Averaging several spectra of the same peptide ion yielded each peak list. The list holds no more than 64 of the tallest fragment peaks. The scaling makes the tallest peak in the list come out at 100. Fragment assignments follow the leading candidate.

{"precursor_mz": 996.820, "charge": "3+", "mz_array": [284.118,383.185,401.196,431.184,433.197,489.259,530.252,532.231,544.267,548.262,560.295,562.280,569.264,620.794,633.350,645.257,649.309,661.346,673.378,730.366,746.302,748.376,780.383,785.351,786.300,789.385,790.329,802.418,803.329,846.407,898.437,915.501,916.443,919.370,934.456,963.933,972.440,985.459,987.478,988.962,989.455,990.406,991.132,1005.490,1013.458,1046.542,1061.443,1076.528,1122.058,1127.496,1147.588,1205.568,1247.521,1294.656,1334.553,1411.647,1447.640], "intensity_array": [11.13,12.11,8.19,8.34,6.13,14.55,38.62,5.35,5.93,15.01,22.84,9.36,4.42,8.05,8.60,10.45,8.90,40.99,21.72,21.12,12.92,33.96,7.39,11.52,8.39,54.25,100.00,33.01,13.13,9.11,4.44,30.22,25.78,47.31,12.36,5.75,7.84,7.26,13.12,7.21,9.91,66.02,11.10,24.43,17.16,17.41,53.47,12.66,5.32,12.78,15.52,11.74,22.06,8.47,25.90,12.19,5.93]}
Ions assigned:
PGE internal 284.118
PGEF internal 431.184
y4+ 489.259
PGEFT internal 532.231
y5+ 560.295
b6+ 645.257
y6+ 673.378
b7+ 746.302
y14-H2O++ 780.383
b8-NH3+ 786.300
y14++ 789.385
y7+ 802.418
b8+ 803.329
y15++ 846.407
y8+ 915.501
a10+ 985.459
p-NH3+++ 991.132
b10+ 1013.458
y9+ 1046.542
y21++ 1122.058
b11+ 1127.496
y10+ 1147.588
y11+ 1294.656
b14+ 1411.647
Top candidate: LMN[+0.9840]GNNTGPINLGNPGEFTMLELAENVK
Match confidence: more likely than not, 65%
Alternatives: LMNGNN[+0.9840]TGPINLGNPGEFTMLELAENVK, less likely, 20%; LMNGN[+0.9840]NTGPINLGNPGEFTMLELAENVK, less likely, 15%
The peaks do not settle the modification site.

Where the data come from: The sample was obtained from Zea mays. The fragments were produced by CID.